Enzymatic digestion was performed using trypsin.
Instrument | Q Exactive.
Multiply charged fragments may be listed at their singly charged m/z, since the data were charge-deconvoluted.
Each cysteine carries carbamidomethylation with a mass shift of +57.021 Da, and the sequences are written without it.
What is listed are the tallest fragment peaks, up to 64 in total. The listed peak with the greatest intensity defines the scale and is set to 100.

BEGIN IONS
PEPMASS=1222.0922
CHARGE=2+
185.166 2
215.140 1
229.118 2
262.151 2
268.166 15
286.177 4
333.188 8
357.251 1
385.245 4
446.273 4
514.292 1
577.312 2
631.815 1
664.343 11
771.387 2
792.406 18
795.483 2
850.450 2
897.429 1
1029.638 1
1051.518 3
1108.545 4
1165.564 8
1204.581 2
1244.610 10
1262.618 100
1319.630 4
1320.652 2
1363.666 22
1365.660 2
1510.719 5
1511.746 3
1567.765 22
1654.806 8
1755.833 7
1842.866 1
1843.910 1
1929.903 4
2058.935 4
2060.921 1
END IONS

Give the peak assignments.
215.140  int. TL
229.118  int. VE
262.151  y(2)
268.166  b(3)-H2O
286.177  b(3)
333.188  y(3)
357.251  a(4)
385.245  b(4)
446.273  y(4)
514.292  b(5)
577.312  y(5)
631.815  y(14)(2+)
664.343  y(6)
771.387  b(8)-H2O
850.450  y(8)
1051.518  y(11)
1108.545  y(12)
1165.564  y(13)
1244.610  y(14)-H2O
1262.618  y(14)
1363.666  y(15)
1510.719  y(16)
1567.765  y(17)
1654.806  y(18)
1755.833  y(19)
1842.866  y(20)
1929.903  y(21)
2058.935  y(22)

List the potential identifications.
1) ATLVESSTSGFTPGGGGSSVSMIASR, 0.99

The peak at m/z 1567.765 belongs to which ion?
What appears at m/z 1567.765 is y(17), namely the last 17 residues (GFTPGGGGSSVSMIASR), charge 1+.

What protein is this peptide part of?
Nuclear autoantigenic sperm protein (NASP, P49321), residues 672 to 697.

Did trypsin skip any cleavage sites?
No, none.

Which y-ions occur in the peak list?
y2, y3, y4, y5, y6, y8, y11, y12, y13, y14, y15, y16, y17, y18, y19, y20, y21 and y22.